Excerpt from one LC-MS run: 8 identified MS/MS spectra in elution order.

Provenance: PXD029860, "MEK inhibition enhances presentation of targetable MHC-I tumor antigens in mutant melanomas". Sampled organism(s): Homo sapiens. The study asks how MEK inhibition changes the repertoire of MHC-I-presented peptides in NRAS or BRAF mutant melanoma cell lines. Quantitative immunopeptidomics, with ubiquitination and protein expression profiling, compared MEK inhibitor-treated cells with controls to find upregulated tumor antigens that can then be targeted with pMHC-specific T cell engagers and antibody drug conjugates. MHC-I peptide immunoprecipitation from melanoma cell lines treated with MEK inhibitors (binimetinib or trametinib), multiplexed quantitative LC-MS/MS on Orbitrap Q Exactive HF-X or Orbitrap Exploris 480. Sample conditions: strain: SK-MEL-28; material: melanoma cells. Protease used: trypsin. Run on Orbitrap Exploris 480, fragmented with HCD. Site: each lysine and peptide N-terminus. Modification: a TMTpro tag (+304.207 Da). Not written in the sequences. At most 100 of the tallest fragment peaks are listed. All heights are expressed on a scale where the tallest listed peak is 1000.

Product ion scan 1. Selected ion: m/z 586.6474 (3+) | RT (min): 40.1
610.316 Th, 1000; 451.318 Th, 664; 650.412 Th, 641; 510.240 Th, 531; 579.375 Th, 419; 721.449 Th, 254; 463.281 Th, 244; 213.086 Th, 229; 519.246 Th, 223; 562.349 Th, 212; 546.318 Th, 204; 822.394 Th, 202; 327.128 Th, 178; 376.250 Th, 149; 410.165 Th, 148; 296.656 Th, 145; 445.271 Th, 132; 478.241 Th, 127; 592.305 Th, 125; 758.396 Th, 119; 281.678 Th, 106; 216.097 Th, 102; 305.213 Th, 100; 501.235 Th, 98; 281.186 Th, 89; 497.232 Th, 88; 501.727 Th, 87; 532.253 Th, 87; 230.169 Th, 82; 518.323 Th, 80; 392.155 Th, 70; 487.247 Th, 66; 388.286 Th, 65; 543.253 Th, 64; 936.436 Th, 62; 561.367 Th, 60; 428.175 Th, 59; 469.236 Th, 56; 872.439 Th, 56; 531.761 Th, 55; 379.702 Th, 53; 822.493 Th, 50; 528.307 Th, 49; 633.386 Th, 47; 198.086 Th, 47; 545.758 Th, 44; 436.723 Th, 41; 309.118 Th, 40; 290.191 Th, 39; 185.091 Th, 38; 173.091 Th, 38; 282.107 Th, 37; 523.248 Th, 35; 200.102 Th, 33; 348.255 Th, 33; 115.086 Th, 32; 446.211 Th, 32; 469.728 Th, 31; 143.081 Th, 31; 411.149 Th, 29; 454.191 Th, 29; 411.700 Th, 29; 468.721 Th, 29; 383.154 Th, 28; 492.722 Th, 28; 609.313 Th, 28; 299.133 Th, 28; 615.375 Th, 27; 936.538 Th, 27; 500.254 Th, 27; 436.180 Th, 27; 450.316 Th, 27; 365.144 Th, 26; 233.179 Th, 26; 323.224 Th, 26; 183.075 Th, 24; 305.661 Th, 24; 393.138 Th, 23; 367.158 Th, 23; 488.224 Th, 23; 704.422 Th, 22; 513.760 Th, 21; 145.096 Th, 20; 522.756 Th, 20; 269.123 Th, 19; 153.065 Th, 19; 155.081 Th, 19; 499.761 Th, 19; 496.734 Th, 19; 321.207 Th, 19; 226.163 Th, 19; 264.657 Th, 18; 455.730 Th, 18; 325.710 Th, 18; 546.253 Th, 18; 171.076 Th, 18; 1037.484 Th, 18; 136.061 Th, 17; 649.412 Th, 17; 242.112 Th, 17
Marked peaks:
| m/z | ion |
|---|---|
| 451.32 | y1+ |
| 226.16 | y1++ |
| 579.38 | y2+ |
| 290.19 | y2++ |
| 650.41 | y3+ |
| 325.71 | y3++ |
| 721.45 | y4+ |
| 822.49 | y5+ |
| 936.54 | y6+ |
| 376.25 | b1+ |
| 463.28 | b2+ |
| 610.32 | b3+ |
| 822.39 | b5+ |
| 936.44 | b6+ |
| 1037.48 | b7+ |
| 561.37 | y2-H2O+ |
| 562.35 | y2-NH3+ |
| 281.68 | y2-NH3++ |
| 633.39 | y3-NH3+ |
| 704.42 | y4-NH3+ |
| 445.27 | b2-H2O+ |
| 546.32 | b3-CH4SO+ |
| 592.31 | b3-H2O+ |
| 758.40 | b5-CH4SO+ |
| 872.44 | b6-CH4SO+ |
| 348.26 | a1+ |
| 115.09 | int AA-CO |
| 143.08 | int AA |
| 145.10 | int TA-CO |
| 155.08 | int TA-H2O |
| 173.09 | int TA |
| 185.09 | int PD-CO |
| 198.09 | int NT-H2O |
| 200.10 | int AQ |
| 213.09 | int PD |
| 216.10 | int NT |
| 327.13 | int PDN |
| 428.18 | int PDNT |
| 305.21 | cleaved tag |
Peptide call: ASM[+15.9949]PDNTAAQK
Probability correct: 0.99
Modified residues: oxidation on M3
Monoisotopic mass: 1756.9275 Da
Bonds covered: 9 of 10
Neutral mass: 1756.920 Da

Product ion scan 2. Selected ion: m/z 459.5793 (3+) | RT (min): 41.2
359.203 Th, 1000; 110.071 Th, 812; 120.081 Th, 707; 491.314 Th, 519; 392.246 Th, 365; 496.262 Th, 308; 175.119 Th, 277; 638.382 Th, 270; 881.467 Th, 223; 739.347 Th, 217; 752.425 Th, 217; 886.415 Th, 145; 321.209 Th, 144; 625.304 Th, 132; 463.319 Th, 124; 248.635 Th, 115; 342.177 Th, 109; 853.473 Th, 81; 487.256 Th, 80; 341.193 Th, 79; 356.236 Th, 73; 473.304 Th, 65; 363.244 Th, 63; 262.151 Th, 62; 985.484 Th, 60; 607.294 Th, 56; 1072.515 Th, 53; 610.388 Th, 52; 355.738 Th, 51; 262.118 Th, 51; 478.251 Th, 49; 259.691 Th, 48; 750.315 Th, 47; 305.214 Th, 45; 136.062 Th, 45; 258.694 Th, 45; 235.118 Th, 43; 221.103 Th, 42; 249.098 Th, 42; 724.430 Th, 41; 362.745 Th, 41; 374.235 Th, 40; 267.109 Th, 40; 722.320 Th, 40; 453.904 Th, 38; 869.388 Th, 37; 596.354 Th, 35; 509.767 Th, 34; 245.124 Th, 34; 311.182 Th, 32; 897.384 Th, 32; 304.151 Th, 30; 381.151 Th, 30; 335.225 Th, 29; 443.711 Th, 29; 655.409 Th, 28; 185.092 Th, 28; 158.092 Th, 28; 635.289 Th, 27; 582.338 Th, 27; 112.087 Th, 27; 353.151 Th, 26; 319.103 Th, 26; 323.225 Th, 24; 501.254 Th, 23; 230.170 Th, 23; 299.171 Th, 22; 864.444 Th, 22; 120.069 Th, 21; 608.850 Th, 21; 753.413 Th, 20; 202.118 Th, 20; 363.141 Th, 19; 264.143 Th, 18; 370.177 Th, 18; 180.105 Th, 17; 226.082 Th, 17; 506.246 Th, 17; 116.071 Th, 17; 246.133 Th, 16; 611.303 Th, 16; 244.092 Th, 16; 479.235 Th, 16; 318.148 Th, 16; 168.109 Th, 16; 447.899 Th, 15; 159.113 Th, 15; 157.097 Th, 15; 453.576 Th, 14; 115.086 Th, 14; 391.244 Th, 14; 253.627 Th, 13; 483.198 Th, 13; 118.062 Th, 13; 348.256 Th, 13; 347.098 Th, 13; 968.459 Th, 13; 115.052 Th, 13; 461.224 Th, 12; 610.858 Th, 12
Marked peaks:
| m/z | ion |
|---|---|
| 175.12 | y1+ |
| 262.15 | y2+ |
| 359.20 | y3+ |
| 180.11 | y3++ |
| 496.26 | y4+ |
| 248.64 | y4++ |
| 625.30 | y5+ |
| 739.35 | y6+ |
| 370.18 | y6++ |
| 886.42 | y7+ |
| 443.71 | y7++ |
| 985.48 | y8+ |
| 392.25 | b1+ |
| 491.31 | b2+ |
| 638.38 | b3+ |
| 752.43 | b4+ |
| 881.47 | b5+ |
| 509.77 | b6++ |
| 158.09 | y1-NH3+ |
| 245.12 | y2-NH3+ |
| 341.19 | y3-H2O+ |
| 342.18 | y3-NH3+ |
| 478.25 | y4-H2O+ |
| 479.24 | y4-NH3+ |
| 607.29 | y5-H2O+ |
| 304.15 | y5-H2O++ |
| 722.32 | y6-NH3+ |
| 869.39 | y7-NH3+ |
| 968.46 | y8-NH3+ |
| 473.30 | b2-H2O+ |
| 864.44 | b5-NH3+ |
| 501.25 | b6-NH3++ |
| 463.32 | a2+ |
| 610.39 | a3+ |
| 724.43 | a4+ |
| 853.47 | a5+ |
| 453.58 | precursor-H2O+++ |
| 453.90 | precursor-NH3+++ |
| 157.10 | int PS-CO |
| 185.09 | int PS |
| 226.08 | int NE-H2O |
| 235.12 | int HP |
| 244.09 | int NE |
| 249.10 | int EH-H2O |
| 262.12 | int FN |
| 267.11 | int EH |
| 363.14 | int NEH-H2O |
| 381.15 | int NEH |
| 110.07 | Imm-H |
| 112.09 | Imm-R-NH3 |
| 120.08 | Imm-F |
| 305.21 | cleaved tag |
Peptide call: SVFNEHPSR
Probability correct: 0.99
Modified residues: only the fixed ones
Monoisotopic mass: 1375.7169 Da
Bonds covered: 8 of 8
Protein match: LIX1-like protein (LIX1L, Q8IVB5)
Neutral mass: 1375.716 Da

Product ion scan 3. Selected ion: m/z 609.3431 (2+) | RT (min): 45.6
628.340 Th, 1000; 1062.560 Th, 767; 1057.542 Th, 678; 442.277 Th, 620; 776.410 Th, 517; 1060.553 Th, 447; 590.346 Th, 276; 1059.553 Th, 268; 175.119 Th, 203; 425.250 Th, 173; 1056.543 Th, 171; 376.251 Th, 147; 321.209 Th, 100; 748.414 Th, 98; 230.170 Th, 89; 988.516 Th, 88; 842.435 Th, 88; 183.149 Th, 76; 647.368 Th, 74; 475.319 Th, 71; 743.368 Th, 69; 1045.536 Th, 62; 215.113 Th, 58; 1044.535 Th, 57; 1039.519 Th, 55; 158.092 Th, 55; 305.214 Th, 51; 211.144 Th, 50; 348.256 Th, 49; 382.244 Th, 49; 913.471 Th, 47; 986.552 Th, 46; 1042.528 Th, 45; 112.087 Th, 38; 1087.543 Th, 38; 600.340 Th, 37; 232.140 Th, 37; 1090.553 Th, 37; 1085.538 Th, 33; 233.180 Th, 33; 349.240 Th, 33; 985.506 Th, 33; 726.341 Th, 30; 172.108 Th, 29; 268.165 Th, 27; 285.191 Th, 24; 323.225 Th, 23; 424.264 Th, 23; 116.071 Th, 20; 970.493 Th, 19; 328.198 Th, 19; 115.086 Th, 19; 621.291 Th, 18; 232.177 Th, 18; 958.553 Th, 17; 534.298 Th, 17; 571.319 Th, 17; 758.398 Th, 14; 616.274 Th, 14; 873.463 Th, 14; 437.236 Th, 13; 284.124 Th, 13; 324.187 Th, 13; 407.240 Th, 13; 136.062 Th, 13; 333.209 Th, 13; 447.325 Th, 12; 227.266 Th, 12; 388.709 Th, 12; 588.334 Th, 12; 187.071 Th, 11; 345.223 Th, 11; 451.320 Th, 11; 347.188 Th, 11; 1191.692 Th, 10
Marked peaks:
| m/z | ion |
|---|---|
| 175.12 | y1+ |
| 232.14 | y2+ |
| 345.22 | y3+ |
| 442.28 | y4+ |
| 571.32 | y5+ |
| 628.34 | y6+ |
| 743.37 | y7+ |
| 842.44 | y8+ |
| 376.25 | b1+ |
| 475.32 | b2+ |
| 590.35 | b3+ |
| 647.37 | b4+ |
| 776.41 | b5+ |
| 873.46 | b6+ |
| 986.55 | b7+ |
| 158.09 | y1-NH3+ |
| 215.11 | y2-NH3+ |
| 328.20 | y3-NH3+ |
| 424.26 | y4-H2O+ |
| 425.25 | y4-NH3+ |
| 726.34 | y7-NH3+ |
| 758.40 | b5-H2O+ |
| 348.26 | a1+ |
| 447.33 | a2+ |
| 748.41 | a5+ |
| 958.55 | a7+ |
| 600.34 | precursor-H2O++ |
| 183.15 | int PL-CO |
| 187.07 | int GE |
| 211.14 | int PL |
| 268.17 | int PLG |
| 284.12 | int GEP |
| 112.09 | Imm-R-NH3 |
| 305.21 | cleaved tag |
Peptide call: AVDGEPLGR
Probability correct: 0.99
Modified residues: only the fixed ones
Monoisotopic mass: 1216.6736 Da
Bonds covered: 8 of 8
Protein match: Peptidyl-prolyl cis-trans isomerase A (PPIA, P62937)
Neutral mass: 1216.672 Da

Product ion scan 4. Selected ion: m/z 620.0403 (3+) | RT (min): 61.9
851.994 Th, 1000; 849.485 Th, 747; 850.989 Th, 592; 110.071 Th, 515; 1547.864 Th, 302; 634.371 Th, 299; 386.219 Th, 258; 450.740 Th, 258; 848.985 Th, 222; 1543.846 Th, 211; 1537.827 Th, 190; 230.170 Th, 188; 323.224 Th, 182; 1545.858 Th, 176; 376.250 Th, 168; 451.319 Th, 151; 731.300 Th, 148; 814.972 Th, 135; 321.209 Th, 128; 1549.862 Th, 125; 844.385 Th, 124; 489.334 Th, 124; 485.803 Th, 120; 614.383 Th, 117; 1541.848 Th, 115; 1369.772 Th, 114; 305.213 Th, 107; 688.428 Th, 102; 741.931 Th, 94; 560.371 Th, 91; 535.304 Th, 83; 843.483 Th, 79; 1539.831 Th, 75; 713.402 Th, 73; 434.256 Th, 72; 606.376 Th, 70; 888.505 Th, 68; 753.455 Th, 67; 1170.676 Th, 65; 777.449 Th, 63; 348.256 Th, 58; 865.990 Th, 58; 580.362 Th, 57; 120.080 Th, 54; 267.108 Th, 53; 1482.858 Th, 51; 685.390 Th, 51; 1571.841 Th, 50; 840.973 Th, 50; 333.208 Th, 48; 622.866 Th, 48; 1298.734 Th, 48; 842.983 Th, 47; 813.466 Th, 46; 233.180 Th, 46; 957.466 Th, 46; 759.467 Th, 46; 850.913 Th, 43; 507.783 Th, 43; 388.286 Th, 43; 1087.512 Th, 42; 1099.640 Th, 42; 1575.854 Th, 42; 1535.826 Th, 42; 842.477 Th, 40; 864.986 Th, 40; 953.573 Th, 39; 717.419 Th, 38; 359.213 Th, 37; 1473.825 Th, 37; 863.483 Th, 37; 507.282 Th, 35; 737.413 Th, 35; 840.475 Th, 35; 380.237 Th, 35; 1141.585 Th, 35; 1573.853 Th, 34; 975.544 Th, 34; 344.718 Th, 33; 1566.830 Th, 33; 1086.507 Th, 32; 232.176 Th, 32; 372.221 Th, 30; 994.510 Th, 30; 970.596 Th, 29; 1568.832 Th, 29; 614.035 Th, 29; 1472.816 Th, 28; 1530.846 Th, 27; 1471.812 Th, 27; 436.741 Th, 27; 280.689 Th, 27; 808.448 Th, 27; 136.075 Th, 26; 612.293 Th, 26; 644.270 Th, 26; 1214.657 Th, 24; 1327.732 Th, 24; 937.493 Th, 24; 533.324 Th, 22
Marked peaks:
| m/z | ion |
|---|---|
| 451.32 | y1+ |
| 614.38 | y2+ |
| 970.60 | y5+ |
| 485.80 | y5++ |
| 1099.64 | y6+ |
| 1170.68 | y7+ |
| 1298.73 | y8+ |
| 1369.77 | y9+ |
| 685.39 | y9++ |
| 1482.86 | y10+ |
| 741.93 | y10++ |
| 376.25 | b1+ |
| 489.33 | b2+ |
| 560.37 | b3+ |
| 688.43 | b4+ |
| 759.47 | b5+ |
| 888.51 | b6+ |
| 975.54 | b7+ |
| 622.87 | b9++ |
| 753.46 | y3-NH3+ |
| 953.57 | y5-NH3+ |
| 348.26 | a1+ |
| 614.04 | precursor-H2O+++ |
| 136.08 | Imm-Y |
| 305.21 | cleaved tag |
Peptide call: AIAQAESLRYK
Probability correct: 0.99
Modified residues: only the fixed ones
Monoisotopic mass: 1857.0969 Da
Bonds covered: 9 of 10
Protein match: Small ribosomal subunit protein uS3 (RPS3, P23396)
Neutral mass: 1857.099 Da

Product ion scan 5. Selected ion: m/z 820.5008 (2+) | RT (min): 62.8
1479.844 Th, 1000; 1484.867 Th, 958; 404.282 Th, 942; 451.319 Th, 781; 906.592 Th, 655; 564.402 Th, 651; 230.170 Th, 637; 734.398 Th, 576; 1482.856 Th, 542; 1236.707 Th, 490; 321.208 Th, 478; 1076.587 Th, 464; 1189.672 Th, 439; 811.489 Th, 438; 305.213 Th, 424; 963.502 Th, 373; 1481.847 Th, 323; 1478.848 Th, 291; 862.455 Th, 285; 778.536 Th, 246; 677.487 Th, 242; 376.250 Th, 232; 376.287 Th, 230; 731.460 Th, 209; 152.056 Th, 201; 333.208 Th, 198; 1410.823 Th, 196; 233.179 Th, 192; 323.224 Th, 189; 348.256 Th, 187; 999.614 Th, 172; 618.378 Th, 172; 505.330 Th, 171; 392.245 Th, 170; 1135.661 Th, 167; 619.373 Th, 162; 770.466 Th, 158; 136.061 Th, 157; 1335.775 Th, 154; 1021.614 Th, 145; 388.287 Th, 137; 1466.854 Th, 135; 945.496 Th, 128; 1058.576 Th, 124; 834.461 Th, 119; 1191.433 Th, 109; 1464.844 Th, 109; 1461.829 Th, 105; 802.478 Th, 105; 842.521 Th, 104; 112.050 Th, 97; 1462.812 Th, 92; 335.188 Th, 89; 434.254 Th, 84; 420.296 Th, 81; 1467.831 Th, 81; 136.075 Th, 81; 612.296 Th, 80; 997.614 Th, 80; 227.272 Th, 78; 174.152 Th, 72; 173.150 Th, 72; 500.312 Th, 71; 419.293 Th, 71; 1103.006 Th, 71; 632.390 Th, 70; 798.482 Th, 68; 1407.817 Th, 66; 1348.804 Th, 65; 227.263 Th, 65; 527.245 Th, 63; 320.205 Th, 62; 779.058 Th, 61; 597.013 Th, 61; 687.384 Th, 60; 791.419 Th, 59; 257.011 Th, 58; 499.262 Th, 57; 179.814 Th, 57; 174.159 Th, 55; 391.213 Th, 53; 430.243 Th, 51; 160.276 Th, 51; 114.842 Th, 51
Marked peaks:
| m/z | ion |
|---|---|
| 451.32 | y1+ |
| 564.40 | y2+ |
| 677.49 | y3+ |
| 778.54 | y4+ |
| 906.59 | y6+ |
| 1021.61 | y7+ |
| 1135.66 | y8+ |
| 505.33 | b2+ |
| 619.37 | b3+ |
| 734.40 | b4+ |
| 791.42 | b5+ |
| 862.46 | b6+ |
| 963.50 | b7+ |
| 1076.59 | b8+ |
| 1189.67 | b9+ |
| 945.50 | b7-H2O+ |
| 1058.58 | b8-H2O+ |
| 834.46 | a6+ |
| 811.49 | precursor-H2O++ |
| 305.21 | cleaved tag |
Peptide call: ISNDGATILK
Probability correct: 0.90
Close rivals: SINDGATILK, 0.05
The order of two neighbouring residues is in doubt.
Modified residues: only the fixed ones
Monoisotopic mass: 1638.9802 Da
Bonds covered: 8 of 9
Protein match: T-complex protein 1 subunit eta (CCT7, Q99832)
Neutral mass: 1638.987 Da

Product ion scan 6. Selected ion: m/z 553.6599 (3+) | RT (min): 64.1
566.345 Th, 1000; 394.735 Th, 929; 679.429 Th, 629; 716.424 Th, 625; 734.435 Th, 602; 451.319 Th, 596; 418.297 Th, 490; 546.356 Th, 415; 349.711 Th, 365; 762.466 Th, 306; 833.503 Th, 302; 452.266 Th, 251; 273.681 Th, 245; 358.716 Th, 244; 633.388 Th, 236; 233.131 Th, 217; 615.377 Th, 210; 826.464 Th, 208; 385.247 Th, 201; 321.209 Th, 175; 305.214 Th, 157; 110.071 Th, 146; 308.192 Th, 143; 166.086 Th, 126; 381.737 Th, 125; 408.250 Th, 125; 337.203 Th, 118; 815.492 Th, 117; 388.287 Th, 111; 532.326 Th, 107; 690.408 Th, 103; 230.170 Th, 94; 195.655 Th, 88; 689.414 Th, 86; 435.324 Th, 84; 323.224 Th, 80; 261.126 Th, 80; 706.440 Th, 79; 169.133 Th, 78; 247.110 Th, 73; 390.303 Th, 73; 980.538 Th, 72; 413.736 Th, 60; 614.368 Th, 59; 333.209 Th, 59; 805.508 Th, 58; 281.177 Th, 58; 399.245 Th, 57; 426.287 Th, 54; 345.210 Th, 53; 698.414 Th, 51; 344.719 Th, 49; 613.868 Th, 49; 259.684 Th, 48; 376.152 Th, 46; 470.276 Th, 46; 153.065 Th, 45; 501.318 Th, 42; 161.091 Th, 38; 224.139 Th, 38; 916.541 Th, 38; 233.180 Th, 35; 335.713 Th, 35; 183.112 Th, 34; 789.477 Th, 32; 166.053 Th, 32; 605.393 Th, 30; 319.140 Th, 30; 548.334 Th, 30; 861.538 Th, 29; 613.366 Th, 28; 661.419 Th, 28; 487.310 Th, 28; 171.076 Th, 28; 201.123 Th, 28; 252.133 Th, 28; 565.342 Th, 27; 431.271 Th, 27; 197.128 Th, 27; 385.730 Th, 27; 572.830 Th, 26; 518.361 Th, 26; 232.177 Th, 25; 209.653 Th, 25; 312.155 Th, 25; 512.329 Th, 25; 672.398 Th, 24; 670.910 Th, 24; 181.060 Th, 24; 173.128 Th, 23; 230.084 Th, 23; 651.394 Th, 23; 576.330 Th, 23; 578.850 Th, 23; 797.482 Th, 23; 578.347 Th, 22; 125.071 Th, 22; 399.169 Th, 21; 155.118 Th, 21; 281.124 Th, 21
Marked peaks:
| m/z | ion |
|---|---|
| 451.32 | y1+ |
| 566.35 | y2+ |
| 679.43 | y3+ |
| 826.46 | y4+ |
| 413.74 | y4++ |
| 418.30 | b1+ |
| 546.36 | b2+ |
| 633.39 | b3+ |
| 734.44 | b4+ |
| 833.50 | b5+ |
| 980.54 | b6+ |
| 548.33 | y2-H2O+ |
| 661.42 | y3-H2O+ |
| 762.47 | y4-CH4SO+ |
| 381.74 | y4-CH4SO++ |
| 861.54 | y5-CH4SO+ |
| 615.38 | b3-H2O+ |
| 716.42 | b4-H2O+ |
| 815.49 | b5-H2O+ |
| 916.54 | b6-CH4SO+ |
| 390.30 | a1+ |
| 518.36 | a2+ |
| 605.39 | a3+ |
| 706.44 | a4+ |
| 805.51 | a5+ |
| 532.33 | precursor-CH4SO+++ |
| 173.13 | int TV-CO |
| 183.11 | int TV-H2O |
| 201.12 | int TV |
| 233.13 | int M[+15.9949]L-CO |
| 247.11 | int VM[+15.9949] |
| 261.13 | int M[+15.9949]L |
| 376.15 | int M[+15.9949]LD |
| 305.21 | cleaved tag |
Peptide call: IQSTVM[+15.9949]LDK
Probability correct: 0.99
Modified residues: oxidation on M6
Monoisotopic mass: 1657.9570 Da
Bonds covered: 8 of 8
Protein match: Signal transducer and activator of transcription 1-alpha/beta (STAT1, P42224)
Neutral mass: 1657.958 Da

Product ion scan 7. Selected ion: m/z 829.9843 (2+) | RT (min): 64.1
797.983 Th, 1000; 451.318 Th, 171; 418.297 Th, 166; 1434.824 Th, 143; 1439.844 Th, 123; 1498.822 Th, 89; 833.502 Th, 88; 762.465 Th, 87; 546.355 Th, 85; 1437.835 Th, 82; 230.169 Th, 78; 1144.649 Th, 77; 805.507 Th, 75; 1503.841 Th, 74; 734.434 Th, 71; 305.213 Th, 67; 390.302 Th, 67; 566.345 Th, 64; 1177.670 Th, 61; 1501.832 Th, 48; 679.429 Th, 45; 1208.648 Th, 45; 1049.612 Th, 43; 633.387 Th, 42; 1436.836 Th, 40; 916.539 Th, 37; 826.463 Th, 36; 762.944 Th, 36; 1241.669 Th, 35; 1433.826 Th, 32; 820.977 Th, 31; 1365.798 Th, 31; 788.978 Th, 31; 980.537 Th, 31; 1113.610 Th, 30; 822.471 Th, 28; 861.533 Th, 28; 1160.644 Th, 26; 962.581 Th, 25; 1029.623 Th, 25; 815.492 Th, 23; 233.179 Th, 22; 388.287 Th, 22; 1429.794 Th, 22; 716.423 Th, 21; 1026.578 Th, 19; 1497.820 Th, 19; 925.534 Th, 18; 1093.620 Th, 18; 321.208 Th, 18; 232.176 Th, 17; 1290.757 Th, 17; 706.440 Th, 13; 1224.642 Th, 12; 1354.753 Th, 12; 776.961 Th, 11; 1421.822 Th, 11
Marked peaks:
| m/z | ion |
|---|---|
| 451.32 | y1+ |
| 566.35 | y2+ |
| 679.43 | y3+ |
| 826.46 | y4+ |
| 925.53 | y5+ |
| 1026.58 | y6+ |
| 1113.61 | y7+ |
| 1241.67 | y8+ |
| 418.30 | b1+ |
| 546.36 | b2+ |
| 633.39 | b3+ |
| 734.43 | b4+ |
| 833.50 | b5+ |
| 980.54 | b6+ |
| 1093.62 | b7+ |
| 1208.65 | b8+ |
| 762.47 | y4-CH4SO+ |
| 861.53 | y5-CH4SO+ |
| 962.58 | y6-CH4SO+ |
| 1049.61 | y7-CH4SO+ |
| 1177.67 | y8-CH4SO+ |
| 1224.64 | y8-NH3+ |
| 716.42 | b4-H2O+ |
| 815.49 | b5-H2O+ |
| 916.54 | b6-CH4SO+ |
| 1029.62 | b7-CH4SO+ |
| 1144.65 | b8-CH4SO+ |
| 390.30 | a1+ |
| 706.44 | a4+ |
| 805.51 | a5+ |
| 797.98 | precursor-CH4SO++ |
| 820.98 | precursor-H2O++ |
| 305.21 | cleaved tag |
Peptide call: IQSTVM[+15.9949]LDK
Probability correct: 0.99
Modified residues: oxidation on M6
Monoisotopic mass: 1657.9570 Da
Bonds covered: 8 of 8
Protein match: Signal transducer and activator of transcription 1-alpha/beta (STAT1, P42224)
Neutral mass: 1657.954 Da

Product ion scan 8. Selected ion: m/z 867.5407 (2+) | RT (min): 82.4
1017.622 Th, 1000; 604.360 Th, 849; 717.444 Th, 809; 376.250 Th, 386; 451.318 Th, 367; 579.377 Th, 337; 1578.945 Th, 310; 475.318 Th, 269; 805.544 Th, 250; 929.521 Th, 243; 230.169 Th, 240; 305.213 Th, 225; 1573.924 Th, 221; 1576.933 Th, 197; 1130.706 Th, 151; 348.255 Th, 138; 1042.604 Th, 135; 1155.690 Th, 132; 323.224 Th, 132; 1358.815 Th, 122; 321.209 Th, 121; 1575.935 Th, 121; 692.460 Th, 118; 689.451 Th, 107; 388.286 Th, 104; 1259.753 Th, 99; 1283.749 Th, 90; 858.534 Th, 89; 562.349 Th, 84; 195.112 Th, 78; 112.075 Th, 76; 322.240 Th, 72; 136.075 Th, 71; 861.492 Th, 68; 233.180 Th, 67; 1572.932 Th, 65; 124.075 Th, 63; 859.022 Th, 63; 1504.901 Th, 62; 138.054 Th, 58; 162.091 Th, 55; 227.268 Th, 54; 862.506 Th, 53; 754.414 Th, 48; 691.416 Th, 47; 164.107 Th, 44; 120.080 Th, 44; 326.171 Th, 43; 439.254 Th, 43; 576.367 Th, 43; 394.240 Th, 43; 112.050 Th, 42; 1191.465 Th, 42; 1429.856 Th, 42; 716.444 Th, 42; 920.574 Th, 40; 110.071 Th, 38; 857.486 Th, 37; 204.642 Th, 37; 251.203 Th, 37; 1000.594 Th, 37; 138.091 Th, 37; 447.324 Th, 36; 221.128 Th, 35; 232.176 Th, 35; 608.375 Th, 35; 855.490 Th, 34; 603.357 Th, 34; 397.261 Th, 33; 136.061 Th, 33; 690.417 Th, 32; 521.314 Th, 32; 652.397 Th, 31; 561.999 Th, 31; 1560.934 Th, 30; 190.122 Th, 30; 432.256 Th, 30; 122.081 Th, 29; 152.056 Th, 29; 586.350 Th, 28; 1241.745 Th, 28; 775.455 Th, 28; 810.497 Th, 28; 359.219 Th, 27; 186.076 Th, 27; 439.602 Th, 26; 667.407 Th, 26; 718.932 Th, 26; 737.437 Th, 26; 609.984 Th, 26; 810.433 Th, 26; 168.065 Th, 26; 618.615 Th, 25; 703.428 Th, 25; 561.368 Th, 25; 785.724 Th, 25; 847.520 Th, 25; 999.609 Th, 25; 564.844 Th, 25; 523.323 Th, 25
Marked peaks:
| m/z | ion |
|---|---|
| 451.32 | y1+ |
| 579.38 | y2+ |
| 692.46 | y3+ |
| 805.54 | y4+ |
| 920.57 | y5+ |
| 1017.62 | y6+ |
| 1130.71 | y7+ |
| 1259.75 | y8+ |
| 1358.82 | y9+ |
| 376.25 | b1+ |
| 475.32 | b2+ |
| 604.36 | b3+ |
| 717.44 | b4+ |
| 929.52 | b6+ |
| 1042.60 | b7+ |
| 1155.69 | b8+ |
| 1283.75 | b9+ |
| 561.37 | y2-H2O+ |
| 562.35 | y2-NH3+ |
| 999.61 | y6-H2O+ |
| 1000.59 | y6-NH3+ |
| 1241.75 | y8-H2O+ |
| 586.35 | b3-H2O+ |
| 348.26 | a1+ |
| 447.32 | a2+ |
| 576.37 | a3+ |
| 689.45 | a4+ |
| 858.53 | precursor-H2O++ |
| 859.02 | precursor-NH3++ |
| 326.17 | int IPD |
| 439.25 | int VEIP |
| 305.21 | cleaved tag |
Peptide call: AVEIPDLIQK
Probability correct: 0.99
Modified residues: only the fixed ones
Monoisotopic mass: 1733.0584 Da
Bonds covered: 9 of 9
Protein match: Ubiquitin-fold modifier-conjugating enzyme 1 (UFC1, Q9Y3C8)
Neutral mass: 1733.067 Da